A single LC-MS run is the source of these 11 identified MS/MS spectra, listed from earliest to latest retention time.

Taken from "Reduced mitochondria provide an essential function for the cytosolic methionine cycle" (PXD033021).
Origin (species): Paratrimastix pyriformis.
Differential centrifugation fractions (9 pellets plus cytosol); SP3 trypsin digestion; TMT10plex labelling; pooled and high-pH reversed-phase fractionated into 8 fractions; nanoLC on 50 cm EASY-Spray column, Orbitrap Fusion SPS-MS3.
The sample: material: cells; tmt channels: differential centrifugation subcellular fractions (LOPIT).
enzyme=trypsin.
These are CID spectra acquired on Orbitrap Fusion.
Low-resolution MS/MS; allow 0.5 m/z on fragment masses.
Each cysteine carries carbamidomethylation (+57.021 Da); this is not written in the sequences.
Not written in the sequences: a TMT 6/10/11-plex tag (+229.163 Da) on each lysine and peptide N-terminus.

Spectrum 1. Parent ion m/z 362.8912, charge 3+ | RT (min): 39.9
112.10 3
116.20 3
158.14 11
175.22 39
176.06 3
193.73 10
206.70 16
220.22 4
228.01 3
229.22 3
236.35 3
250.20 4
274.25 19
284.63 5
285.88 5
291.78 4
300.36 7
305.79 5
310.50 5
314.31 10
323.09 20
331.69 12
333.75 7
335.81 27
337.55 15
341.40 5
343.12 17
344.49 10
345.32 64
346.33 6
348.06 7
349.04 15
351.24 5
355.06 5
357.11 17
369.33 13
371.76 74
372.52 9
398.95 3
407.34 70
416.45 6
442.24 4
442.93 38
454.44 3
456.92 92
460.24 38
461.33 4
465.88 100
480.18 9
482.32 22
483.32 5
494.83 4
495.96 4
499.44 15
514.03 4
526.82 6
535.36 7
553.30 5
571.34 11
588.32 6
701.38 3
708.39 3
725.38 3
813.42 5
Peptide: RLQDAVR
Certainty: firm, 99%
Chemical formula: C43[13C]4H84N15[15N]O13
Source protein: Actin-related protein 3 (PAPYR_697, A0ABQ8UU89)
Protein's organism: Paratrimastix pyriformis
Identified fragments:
112.10 3 unknown
116.20 3 unknown
158.14 11 y1-NH3
175.22 39 y1
176.06 3 unknown
193.73 10 b1(2+)
206.70 16 unknown
220.22 4 unknown
228.01 3 unknown
229.22 3 unknown
236.35 3 unknown
250.20 4 b2(2+)
274.25 19 y2
284.63 5 unknown
285.88 5 unknown
291.78 4 unknown
300.36 7 unknown
305.79 5 unknown
310.50 5 unknown
314.31 10 b3(2+)
323.09 20 unknown
331.69 12 unknown
333.75 7 unknown
335.81 27 unknown
337.55 15 unknown
341.40 5 unknown
343.12 17 unknown
344.49 10 unknown
345.32 64 y3
346.33 6 unknown
348.06 7 unknown
349.04 15 unknown
351.24 5 y6(2+)
355.06 5 unknown
357.11 17 precursor-H2O(3+)
369.33 13 unknown
371.76 74 b4(2+)
372.52 9 unknown
398.95 3 unknown
407.34 70 b5(2+)
416.45 6 unknown
442.24 4 unknown
442.93 38 unknown
454.44 3 unknown
456.92 92 b6(2+)
460.24 38 y4
461.33 4 y4 iso1
465.88 100 unknown
480.18 9 unknown
482.32 22 b2-NH3
483.32 5 b2-NH3 iso1
494.83 4 unknown
495.96 4 unknown
499.44 15 b2
514.03 4 unknown
526.82 6 unknown
535.36 7 unknown
553.30 5 unknown
571.34 11 y5-NH3
588.32 6 y5
701.38 3 y6
708.39 3 unknown
725.38 3 unknown
813.42 5 unknown

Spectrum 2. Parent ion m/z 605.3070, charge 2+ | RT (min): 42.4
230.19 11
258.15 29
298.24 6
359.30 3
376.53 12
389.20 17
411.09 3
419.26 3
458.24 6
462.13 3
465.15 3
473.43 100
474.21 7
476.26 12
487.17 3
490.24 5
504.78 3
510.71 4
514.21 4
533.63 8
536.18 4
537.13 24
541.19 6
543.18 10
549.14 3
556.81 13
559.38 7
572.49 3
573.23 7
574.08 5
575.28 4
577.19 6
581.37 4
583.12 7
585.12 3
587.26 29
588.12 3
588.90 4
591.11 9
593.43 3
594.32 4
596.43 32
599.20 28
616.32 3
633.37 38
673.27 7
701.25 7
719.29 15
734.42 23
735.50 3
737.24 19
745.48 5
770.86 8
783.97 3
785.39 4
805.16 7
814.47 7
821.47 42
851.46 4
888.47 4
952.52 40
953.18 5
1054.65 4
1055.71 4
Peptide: EQGETNFR
Certainty: good, 85%
Chemical formula: C48[13C]4H81N14[15N]O18
Source protein: Eukaryotic translation initiation factor 3 subunit H (PAPYR_3760, A0ABQ8ULH4)
Protein's organism: Paratrimastix pyriformis
Identified fragments:
230.19 11 unknown
258.15 29 unknown
298.24 6 unknown
359.30 3 b1
376.53 12 unknown
389.20 17 unknown
411.09 3 unknown
419.26 3 y3-NH3
458.24 6 unknown
462.13 3 unknown
465.15 3 unknown
473.43 100 unknown
474.21 7 unknown
476.26 12 unknown
487.17 3 b2
490.24 5 unknown
504.78 3 unknown
510.71 4 unknown
514.21 4 unknown
533.63 8 unknown
536.18 4 unknown
537.13 24 y4
541.19 6 unknown
543.18 10 unknown
549.14 3 unknown
556.81 13 unknown
559.38 7 unknown
572.49 3 unknown
573.23 7 unknown
574.08 5 unknown
575.28 4 unknown
577.19 6 unknown
581.37 4 unknown
583.12 7 unknown
585.12 3 unknown
587.26 29 unknown
588.12 3 unknown
588.90 4 unknown
591.11 9 unknown
593.43 3 unknown
594.32 4 unknown
596.43 32 precursor-H2O(2+)
599.20 28 unknown
616.32 3 unknown
633.37 38 unknown
673.27 7 b4
701.25 7 unknown
719.29 15 unknown
734.42 23 unknown
735.50 3 unknown
737.24 19 unknown
745.48 5 unknown
770.86 8 unknown
783.97 3 unknown
785.39 4 unknown
805.16 7 unknown
814.47 7 unknown
821.47 42 unknown
851.46 4 y7
888.47 4 b6
952.52 40 unknown
953.18 5 unknown
1054.65 4 unknown
1055.71 4 unknown

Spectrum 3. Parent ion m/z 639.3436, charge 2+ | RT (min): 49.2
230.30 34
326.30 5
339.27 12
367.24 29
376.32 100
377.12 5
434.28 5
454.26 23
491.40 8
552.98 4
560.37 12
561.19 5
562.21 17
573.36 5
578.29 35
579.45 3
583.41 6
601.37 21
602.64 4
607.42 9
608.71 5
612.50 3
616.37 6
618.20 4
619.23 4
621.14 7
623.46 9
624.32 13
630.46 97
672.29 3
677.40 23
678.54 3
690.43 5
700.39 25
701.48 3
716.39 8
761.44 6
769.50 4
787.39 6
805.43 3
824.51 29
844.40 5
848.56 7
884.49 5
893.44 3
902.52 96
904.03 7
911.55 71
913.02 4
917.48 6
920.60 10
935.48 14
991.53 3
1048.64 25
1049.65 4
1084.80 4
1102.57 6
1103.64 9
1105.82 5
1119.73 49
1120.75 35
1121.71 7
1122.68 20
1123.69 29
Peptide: GFQGAASSPAR
Certainty: firm, 99%
Chemical formula: C52[13C]4H89N16[15N]O17
Source protein: Phospholipase B-like (PAPYR_3285, A0ABQ8UTF2)
Protein's organism: Paratrimastix pyriformis
Identified fragments:
230.30 34 unknown
326.30 5 y3-NH3
339.27 12 unknown
367.24 29 unknown
376.32 100 unknown
377.12 5 unknown
434.28 5 b2
454.26 23 unknown
491.40 8 unknown
552.98 4 unknown
560.37 12 unknown
561.19 5 unknown
562.21 17 b3
573.36 5 unknown
578.29 35 unknown
579.45 3 unknown
583.41 6 unknown
601.37 21 b4-H2O
602.64 4 unknown
607.42 9 unknown
608.71 5 unknown
612.50 3 unknown
616.37 6 unknown
618.20 4 unknown
619.23 4 unknown
621.14 7 unknown
623.46 9 unknown
624.32 13 unknown
630.46 97 precursor-H2O(2+)
672.29 3 b5-H2O
677.40 23 unknown
678.54 3 unknown
690.43 5 b5
700.39 25 unknown
701.48 3 unknown
716.39 8 y8
761.44 6 b6
769.50 4 unknown
787.39 6 unknown
805.43 3 unknown
824.51 29 unknown
844.40 5 y9
848.56 7 b7
884.49 5 unknown
893.44 3 unknown
902.52 96 unknown
904.03 7 unknown
911.55 71 unknown
913.02 4 unknown
917.48 6 b8-H2O
920.60 10 unknown
935.48 14 b8
991.53 3 y10
1048.64 25 unknown
1049.65 4 unknown
1084.80 4 unknown
1102.57 6 unknown
1103.64 9 b10
1105.82 5 unknown
1119.73 49 unknown
1120.75 35 unknown
1121.71 7 unknown
1122.68 20 unknown
1123.69 29 unknown

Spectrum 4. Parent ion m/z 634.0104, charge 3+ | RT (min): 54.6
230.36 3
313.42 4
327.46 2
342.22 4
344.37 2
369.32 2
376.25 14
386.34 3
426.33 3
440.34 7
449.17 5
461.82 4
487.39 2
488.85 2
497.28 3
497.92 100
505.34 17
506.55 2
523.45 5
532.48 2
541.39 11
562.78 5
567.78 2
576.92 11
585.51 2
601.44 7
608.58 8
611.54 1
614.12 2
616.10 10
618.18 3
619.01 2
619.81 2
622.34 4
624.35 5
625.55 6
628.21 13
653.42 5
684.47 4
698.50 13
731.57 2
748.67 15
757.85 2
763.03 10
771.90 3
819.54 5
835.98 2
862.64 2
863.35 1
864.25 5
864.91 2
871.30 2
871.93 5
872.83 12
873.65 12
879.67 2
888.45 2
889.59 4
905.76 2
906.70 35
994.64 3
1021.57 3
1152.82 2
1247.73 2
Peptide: RPGIPEDSANEEK
Certainty: firm, 99%
Chemical formula: C75[13C]8H136N20[15N]2O28
Source protein: DNA-directed RNA polymerases I and III subunit RPAC1 (PAPYR_4274, A0ABQ8UMP2)
Protein's organism: Paratrimastix pyriformis
Identified fragments:
230.36 3 unknown
313.42 4 unknown
327.46 2 b4(2+)
342.22 4 unknown
344.37 2 unknown
369.32 2 unknown
376.25 14 y1
386.34 3 b1
426.33 3 unknown
440.34 7 b6(2+)
449.17 5 unknown
461.82 4 unknown
487.39 2 unknown
488.85 2 unknown
497.28 3 unknown
497.92 100 b7(2+)
505.34 17 y2
506.55 2 unknown
523.45 5 b3-NH3
532.48 2 unknown
541.39 11 b8(2+)
562.78 5 unknown
567.78 2 unknown
576.92 11 b9(2+)
585.51 2 unknown
601.44 7 unknown
608.58 8 unknown
611.54 1 unknown
614.12 2 unknown
616.10 10 unknown
618.18 3 unknown
619.01 2 unknown
619.81 2 unknown
622.34 4 unknown
624.35 5 y9(2+)
625.55 6 unknown
628.21 13 precursor-H2O(3+)
653.42 5 b4
684.47 4 unknown
698.50 13 b11(2+)
731.57 2 unknown
748.67 15 y4
757.85 2 unknown
763.03 10 b12(2+)
771.90 3 unknown
819.54 5 y5
835.98 2 unknown
862.64 2 unknown
863.35 1 unknown
864.25 5 unknown
864.91 2 unknown
871.30 2 unknown
871.93 5 unknown
872.83 12 unknown
873.65 12 unknown
879.67 2 b6
888.45 2 unknown
889.59 4 unknown
905.76 2 unknown
906.70 35 y6
994.64 3 b7
1021.57 3 y7
1152.82 2 b9
1247.73 2 y9

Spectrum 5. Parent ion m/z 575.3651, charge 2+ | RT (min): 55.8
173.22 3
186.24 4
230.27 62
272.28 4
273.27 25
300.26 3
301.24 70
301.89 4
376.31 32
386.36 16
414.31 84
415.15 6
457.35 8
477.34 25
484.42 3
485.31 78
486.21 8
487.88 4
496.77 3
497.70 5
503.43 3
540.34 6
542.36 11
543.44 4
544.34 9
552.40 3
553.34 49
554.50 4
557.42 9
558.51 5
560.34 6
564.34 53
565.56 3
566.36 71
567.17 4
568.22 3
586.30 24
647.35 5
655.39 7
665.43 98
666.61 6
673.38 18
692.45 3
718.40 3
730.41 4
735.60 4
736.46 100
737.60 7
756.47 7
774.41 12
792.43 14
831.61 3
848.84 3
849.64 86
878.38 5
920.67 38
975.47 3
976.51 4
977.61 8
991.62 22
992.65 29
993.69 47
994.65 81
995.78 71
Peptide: ALATSTK
Certainty: firm, 99%
Chemical formula: C45[13C]8H94N10[15N]2O15
Source protein: ERBB-3 BINDING PROTEIN 1 (PAPYR_8289, A0ABQ8UAZ9)
Protein's organism: Paratrimastix pyriformis
Identified fragments:
173.22 3 unknown
186.24 4 unknown
230.27 62 unknown
272.28 4 unknown
273.27 25 a1
300.26 3 unknown
301.24 70 b1
301.89 4 unknown
376.31 32 y1
386.36 16 a2
414.31 84 b2
415.15 6 b2 iso1
457.35 8 a3
477.34 25 y2
484.42 3 unknown
485.31 78 b3
486.21 8 b3 iso1
487.88 4 unknown
496.77 3 unknown
497.70 5 unknown
503.43 3 unknown
540.34 6 unknown
542.36 11 unknown
543.44 4 unknown
544.34 9 unknown
552.40 3 unknown
553.34 49 unknown
554.50 4 unknown
557.42 9 unknown
558.51 5 unknown
560.34 6 unknown
564.34 53 y3
565.56 3 unknown
566.36 71 precursor-H2O(2+)
567.17 4 unknown
568.22 3 unknown
586.30 24 b4
647.35 5 y4-H2O
655.39 7 b5-H2O
665.43 98 y4
666.61 6 y4 iso1
673.38 18 b5
692.45 3 unknown
718.40 3 y5-H2O
730.41 4 unknown
735.60 4 unknown
736.46 100 y5
737.60 7 y5 iso1
756.47 7 b6-H2O
774.41 12 b6
792.43 14 unknown
831.61 3 y6-H2O
848.84 3 unknown
849.64 86 y6
878.38 5 unknown
920.67 38 unknown
975.47 3 unknown
976.51 4 unknown
977.61 8 unknown
991.62 22 unknown
992.65 29 unknown
993.69 47 unknown
994.65 81 unknown
995.78 71 unknown

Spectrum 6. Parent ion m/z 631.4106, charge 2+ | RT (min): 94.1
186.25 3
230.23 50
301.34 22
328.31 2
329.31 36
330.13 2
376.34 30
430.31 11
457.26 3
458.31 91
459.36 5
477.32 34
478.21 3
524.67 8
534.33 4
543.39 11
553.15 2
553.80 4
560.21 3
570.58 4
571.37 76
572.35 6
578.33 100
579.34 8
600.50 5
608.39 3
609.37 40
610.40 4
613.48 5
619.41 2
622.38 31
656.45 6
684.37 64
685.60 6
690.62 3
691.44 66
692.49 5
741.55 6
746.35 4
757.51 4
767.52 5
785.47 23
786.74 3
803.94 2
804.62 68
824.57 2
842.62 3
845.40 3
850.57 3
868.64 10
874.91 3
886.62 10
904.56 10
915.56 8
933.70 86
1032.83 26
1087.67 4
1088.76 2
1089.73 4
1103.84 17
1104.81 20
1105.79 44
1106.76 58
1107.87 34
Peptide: VELITTK
Certainty: firm, 99%
Chemical formula: C52[13C]8H106N10[15N]2O16
Source protein: threonine--tRNA ligase (PAPYR_30, A0ABQ8UUP6)
Protein's organism: Paratrimastix pyriformis
Identified fragments:
186.25 3 unknown
230.23 50 unknown
301.34 22 a1
328.31 2 unknown
329.31 36 b1
330.13 2 unknown
376.34 30 y1
430.31 11 a2
457.26 3 unknown
458.31 91 b2
459.36 5 unknown
477.32 34 y2
478.21 3 y2 iso1
524.67 8 unknown
534.33 4 unknown
543.39 11 a3
553.15 2 unknown
553.80 4 unknown
560.21 3 unknown
570.58 4 unknown
571.37 76 b3
572.35 6 b3 iso1
578.33 100 y3
579.34 8 y3 iso1
600.50 5 unknown
608.39 3 unknown
609.37 40 unknown
610.40 4 unknown
613.48 5 unknown
619.41 2 unknown
622.38 31 precursor-H2O(2+)
656.45 6 a4
684.37 64 b4
685.60 6 unknown
690.62 3 unknown
691.44 66 y4
692.49 5 y4 iso1
741.55 6 unknown
746.35 4 unknown
757.51 4 a5
767.52 5 b5-H2O
785.47 23 b5
786.74 3 unknown
803.94 2 unknown
804.62 68 y5
824.57 2 unknown
842.62 3 unknown
845.40 3 unknown
850.57 3 unknown
868.64 10 b6-H2O
874.91 3 unknown
886.62 10 b6
904.56 10 unknown
915.56 8 y6-H2O
933.70 86 y6
1032.83 26 unknown
1087.67 4 unknown
1088.76 2 unknown
1089.73 4 unknown
1103.84 17 unknown
1104.81 20 unknown
1105.79 44 unknown
1106.76 58 unknown
1107.87 34 unknown

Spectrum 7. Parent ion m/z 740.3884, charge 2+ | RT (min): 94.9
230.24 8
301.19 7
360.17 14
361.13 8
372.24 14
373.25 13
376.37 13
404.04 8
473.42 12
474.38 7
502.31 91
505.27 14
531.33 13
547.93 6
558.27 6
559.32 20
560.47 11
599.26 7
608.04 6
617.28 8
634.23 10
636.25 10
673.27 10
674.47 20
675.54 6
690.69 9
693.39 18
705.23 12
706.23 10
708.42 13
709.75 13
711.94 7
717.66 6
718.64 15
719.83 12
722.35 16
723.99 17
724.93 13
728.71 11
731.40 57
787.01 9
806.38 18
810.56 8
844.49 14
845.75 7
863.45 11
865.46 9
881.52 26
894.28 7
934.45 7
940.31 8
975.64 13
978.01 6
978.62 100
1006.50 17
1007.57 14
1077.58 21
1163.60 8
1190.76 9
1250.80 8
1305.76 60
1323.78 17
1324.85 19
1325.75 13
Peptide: SSTMGLGDVIDR
Certainty: firm, 99%
Chemical formula: C58[13C]4H107N16[15N]O22S
Source protein: PPM-type phosphatase domain-containing protein (PAPYR_5329, A0ABQ8UMV2)
Protein's organism: Paratrimastix pyriformis
Identified fragments:
230.24 8 unknown
301.19 7 unknown
360.17 14 unknown
361.13 8 unknown
372.24 14 unknown
373.25 13 unknown
376.37 13 a2
404.04 8 unknown
473.42 12 unknown
474.38 7 unknown
502.31 91 y4
505.27 14 b3
531.33 13 unknown
547.93 6 unknown
558.27 6 unknown
559.32 20 unknown
560.47 11 unknown
599.26 7 y5-H2O
608.04 6 unknown
617.28 8 y5
634.23 10 unknown
636.25 10 b4
673.27 10 unknown
674.47 20 y6
675.54 6 unknown
690.69 9 unknown
693.39 18 b5
705.23 12 unknown
706.23 10 unknown
708.42 13 unknown
709.75 13 unknown
711.94 7 unknown
717.66 6 unknown
718.64 15 unknown
719.83 12 unknown
722.35 16 unknown
723.99 17 unknown
724.93 13 unknown
728.71 11 unknown
731.40 57 precursor-H2O(2+)
787.01 9 unknown
806.38 18 b6
810.56 8 unknown
844.49 14 y8
845.75 7 unknown
863.45 11 b7
865.46 9 unknown
881.52 26 unknown
894.28 7 unknown
934.45 7 unknown
940.31 8 unknown
975.64 13 y9
978.01 6 unknown
978.62 100 b8
1006.50 17 unknown
1007.57 14 unknown
1077.58 21 b9
1163.60 8 y11
1190.76 9 b10
1250.80 8 unknown
1305.76 60 b11
1323.78 17 unknown
1324.85 19 unknown
1325.75 13 unknown

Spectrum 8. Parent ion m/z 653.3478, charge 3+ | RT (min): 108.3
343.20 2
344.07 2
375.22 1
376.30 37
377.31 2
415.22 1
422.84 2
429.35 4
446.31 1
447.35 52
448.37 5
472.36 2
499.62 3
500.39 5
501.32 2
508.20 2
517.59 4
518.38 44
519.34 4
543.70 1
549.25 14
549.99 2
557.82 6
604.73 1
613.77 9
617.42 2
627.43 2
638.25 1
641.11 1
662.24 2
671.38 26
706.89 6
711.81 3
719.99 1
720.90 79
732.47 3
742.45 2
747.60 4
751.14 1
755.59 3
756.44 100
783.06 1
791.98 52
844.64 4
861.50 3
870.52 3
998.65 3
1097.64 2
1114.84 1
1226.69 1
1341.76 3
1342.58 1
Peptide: DYFSQQVEDVAAK
Certainty: firm, 99%
Chemical formula: C82[13C]8H138N18[15N]2O28
Source protein: COP9 signalosome complex subunit 5 (PAPYR_10535, A0ABQ8U5U2)
Protein's organism: Paratrimastix pyriformis
Identified fragments:
343.20 2 unknown
344.07 2 unknown
375.22 1 unknown
376.30 37 y1
377.31 2 y1 iso1
415.22 1 unknown
422.84 2 unknown
429.35 4 y2-H2O
446.31 1 unknown
447.35 52 y2
448.37 5 y2 iso1
472.36 2 unknown
499.62 3 unknown
500.39 5 y3-H2O
501.32 2 unknown
508.20 2 unknown
517.59 4 unknown
518.38 44 y3
519.34 4 y3 iso1
543.70 1 unknown
549.25 14 b7(2+)
549.99 2 unknown
557.82 6 unknown
604.73 1 unknown
613.77 9 b8(2+)
617.42 2 y4
627.43 2 unknown
638.25 1 unknown
641.11 1 unknown
662.24 2 b9-H2O(2+)
671.38 26 b9(2+)
706.89 6 unknown
711.81 3 b10-H2O(2+)
719.99 1 unknown
720.90 79 b10(2+)
732.47 3 y5
742.45 2 unknown
747.60 4 b11-H2O(2+)
751.14 1 unknown
755.59 3 unknown
756.44 100 b11(2+)
783.06 1 unknown
791.98 52 b12(2+)
844.64 4 unknown
861.50 3 y6
870.52 3 b5
998.65 3 b6
1097.64 2 b7
1114.84 1 unknown
1226.69 1 unknown
1341.76 3 b9
1342.58 1 b9 iso1

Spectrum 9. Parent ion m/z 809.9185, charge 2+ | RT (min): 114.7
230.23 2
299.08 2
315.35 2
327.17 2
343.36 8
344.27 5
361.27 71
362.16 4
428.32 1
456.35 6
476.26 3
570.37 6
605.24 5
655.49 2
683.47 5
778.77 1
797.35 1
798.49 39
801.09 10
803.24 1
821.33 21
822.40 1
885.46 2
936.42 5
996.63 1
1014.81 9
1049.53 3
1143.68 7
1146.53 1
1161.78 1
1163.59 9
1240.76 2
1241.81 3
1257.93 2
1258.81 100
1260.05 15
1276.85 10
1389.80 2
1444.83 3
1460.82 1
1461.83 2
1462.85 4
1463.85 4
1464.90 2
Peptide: LINIDSEEDWR
Certainty: firm, 99%
Chemical formula: C68[13C]4H112N17[15N]O24
Source protein: Aminoacyl-histidine dipeptidase (PAPYR_5756, A0ABQ8UM35)
Protein's organism: Paratrimastix pyriformis
Identified fragments:
230.23 2 unknown
299.08 2 unknown
315.35 2 a1
327.17 2 unknown
343.36 8 b1
344.27 5 unknown
361.27 71 y2
362.16 4 y2 iso1
428.32 1 unknown
456.35 6 b2
476.26 3 y3
570.37 6 b3
605.24 5 y4
655.49 2 a4
683.47 5 b4
778.77 1 unknown
797.35 1 unknown
798.49 39 b5
801.09 10 precursor-H2O(2+)
803.24 1 unknown
821.33 21 y6
822.40 1 y6 iso1
885.46 2 b6
936.42 5 y7
996.63 1 b7-H2O
1014.81 9 b7
1049.53 3 y8
1143.68 7 b8
1146.53 1 y9-NH3
1161.78 1 unknown
1163.59 9 y9
1240.76 2 b9-H2O
1241.81 3 b9-NH3
1257.93 2 unknown
1258.81 100 b9
1260.05 15 unknown
1276.85 10 y10
1389.80 2 unknown
1444.83 3 b10
1460.82 1 unknown
1461.83 2 unknown
1462.85 4 unknown
1463.85 4 unknown
1464.90 2 unknown

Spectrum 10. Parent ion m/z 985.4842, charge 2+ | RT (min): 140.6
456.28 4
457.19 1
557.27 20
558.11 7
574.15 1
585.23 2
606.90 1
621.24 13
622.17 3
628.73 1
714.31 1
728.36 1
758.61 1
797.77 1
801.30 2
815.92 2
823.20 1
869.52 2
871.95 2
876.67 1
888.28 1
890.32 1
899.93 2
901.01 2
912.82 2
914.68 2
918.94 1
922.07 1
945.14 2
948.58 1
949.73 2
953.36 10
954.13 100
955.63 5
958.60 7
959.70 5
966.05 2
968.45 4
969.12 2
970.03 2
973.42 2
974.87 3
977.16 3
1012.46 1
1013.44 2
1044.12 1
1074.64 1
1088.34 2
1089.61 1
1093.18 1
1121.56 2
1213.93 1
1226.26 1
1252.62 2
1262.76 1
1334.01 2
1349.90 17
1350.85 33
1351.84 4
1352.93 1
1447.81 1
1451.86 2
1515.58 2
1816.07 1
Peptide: EM[Oxidation]DPFFPFEEAPLR
Certainty: good, 90%
Chemical formula: C89[13C]4H133N18[15N]O26S
Source protein: Oligoendopeptidase f (PAPYR_5209, A0ABQ8UMJ6)
Protein's organism: Paratrimastix pyriformis
Identified fragments:
456.28 4 y4
457.19 1 y4 iso1
557.27 20 unknown
558.11 7 unknown
574.15 1 unknown
585.23 2 unknown
606.90 1 unknown
621.24 13 b3
622.17 3 b3 iso1
628.73 1 unknown
714.31 1 unknown
728.36 1 unknown
758.61 1 unknown
797.77 1 unknown
801.30 2 unknown
815.92 2 unknown
823.20 1 unknown
869.52 2 unknown
871.95 2 unknown
876.67 1 unknown
888.28 1 unknown
890.32 1 unknown
899.93 2 unknown
901.01 2 unknown
912.82 2 unknown
914.68 2 unknown
918.94 1 unknown
922.07 1 unknown
945.14 2 unknown
948.58 1 unknown
949.73 2 unknown
953.36 10 unknown
954.13 100 unknown
955.63 5 unknown
958.60 7 y8
959.70 5 y8 iso1
966.05 2 unknown
968.45 4 unknown
969.12 2 unknown
970.03 2 unknown
973.42 2 unknown
974.87 3 unknown
977.16 3 unknown
1012.46 1 unknown
1013.44 2 unknown
1044.12 1 unknown
1074.64 1 unknown
1088.34 2 unknown
1089.61 1 unknown
1093.18 1 unknown
1121.56 2 unknown
1213.93 1 unknown
1226.26 1 unknown
1252.62 2 unknown
1262.76 1 unknown
1334.01 2 unknown
1349.90 17 y11
1350.85 33 unknown
1351.84 4 unknown
1352.93 1 unknown
1447.81 1 unknown
1451.86 2 unknown
1515.58 2 unknown
1816.07 1 unknown

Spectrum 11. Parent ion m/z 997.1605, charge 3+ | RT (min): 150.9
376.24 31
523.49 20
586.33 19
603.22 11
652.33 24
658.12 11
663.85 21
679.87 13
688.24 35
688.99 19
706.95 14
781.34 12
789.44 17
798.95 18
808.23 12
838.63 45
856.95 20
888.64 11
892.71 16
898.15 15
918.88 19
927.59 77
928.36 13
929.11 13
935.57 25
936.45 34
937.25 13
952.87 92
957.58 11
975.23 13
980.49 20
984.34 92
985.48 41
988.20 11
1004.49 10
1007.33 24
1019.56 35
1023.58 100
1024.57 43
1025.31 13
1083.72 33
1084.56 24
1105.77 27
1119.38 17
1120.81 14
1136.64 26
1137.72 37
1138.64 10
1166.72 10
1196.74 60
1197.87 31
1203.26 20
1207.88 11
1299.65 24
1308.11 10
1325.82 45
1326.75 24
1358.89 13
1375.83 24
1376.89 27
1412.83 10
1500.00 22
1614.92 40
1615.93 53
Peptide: NQMADFFIESSDPAAIANGEEFK
Certainty: firm, 99%
Chemical formula: C127[13C]8H203N29[15N]2O43S
Source protein: valine--tRNA ligase (PAPYR_5117, A0ABQ8UM49)
Protein's organism: Paratrimastix pyriformis
Identified fragments:
376.24 31 y1
523.49 20 y2
586.33 19 b3-NH3
603.22 11 b3
652.33 24 y3
658.12 11 unknown
663.85 21 unknown
679.87 13 unknown
688.24 35 y11(2+)
688.99 19 unknown
706.95 14 unknown
781.34 12 y4
789.44 17 b5 or y13(2+)
798.95 18 b12-H2O(2+)
808.23 12 b12(2+)
838.63 45 y5
856.95 20 unknown
888.64 11 y15-H2O(2+)
892.71 16 unknown
898.15 15 unknown
918.88 19 unknown
927.59 77 b15(2+)
928.36 13 unknown
929.11 13 unknown
935.57 25 y6-NH3
936.45 34 b6
937.25 13 b6 iso1
952.87 92 y6
957.58 11 unknown
975.23 13 b16-H2O(2+)
980.49 20 unknown
984.34 92 b16(2+)
985.48 41 unknown
988.20 11 unknown
1004.49 10 unknown
1007.33 24 unknown
1019.56 35 b17(2+)
1023.58 100 y7
1024.57 43 y7 iso1
1025.31 13 unknown
1083.72 33 b7
1084.56 24 b7 iso1
1105.77 27 unknown
1119.38 17 unknown
1120.81 14 unknown
1136.64 26 y8
1137.72 37 unknown
1138.64 10 unknown
1166.72 10 unknown
1196.74 60 b8
1197.87 31 b8 iso1
1203.26 20 unknown
1207.88 11 y9
1299.65 24 unknown
1308.11 10 unknown
1325.82 45 b9
1326.75 24 b9 iso1
1358.89 13 unknown
1375.83 24 y11
1376.89 27 unknown
1412.83 10 b10
1500.00 22 b11
1614.92 40 b12
1615.93 53 unknown